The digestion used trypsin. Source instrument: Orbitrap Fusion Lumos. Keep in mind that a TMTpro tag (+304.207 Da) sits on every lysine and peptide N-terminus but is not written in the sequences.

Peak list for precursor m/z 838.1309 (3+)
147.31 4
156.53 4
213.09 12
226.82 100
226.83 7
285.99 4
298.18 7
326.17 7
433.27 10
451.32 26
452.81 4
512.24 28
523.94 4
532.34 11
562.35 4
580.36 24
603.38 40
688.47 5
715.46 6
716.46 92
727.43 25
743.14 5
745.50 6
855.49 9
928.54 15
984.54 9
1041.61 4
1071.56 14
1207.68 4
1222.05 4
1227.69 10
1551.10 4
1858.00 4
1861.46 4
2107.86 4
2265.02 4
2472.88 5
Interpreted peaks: 451.32 = y1 +K; 580.36 = y2 +Q(+0.98); 727.43 = y3 +F; 855.49 = y4 +Q; 984.54 = y5 +E; 1071.56 = y6 +S; 433.27 = b1 +Q; 532.34 = b2 +V; 603.38 = b3 +A; 716.46 = b4 +I; 928.54 = b6 +PD; 1227.69 = b9 +IAD; 562.35 = y2-H2O; 688.47 = a4; 213.09 = int. PD; 326.17 = int. IPD; 512.24 = int. PDIAD
Sequence: QVAIPDIADLTSEQFQ(+0.98)K (0.99)
Formula: C100[13C]14H184N22[15N]4O36
Error: -0.4 ppm
Backbone bonds with an ion: 12 of 16
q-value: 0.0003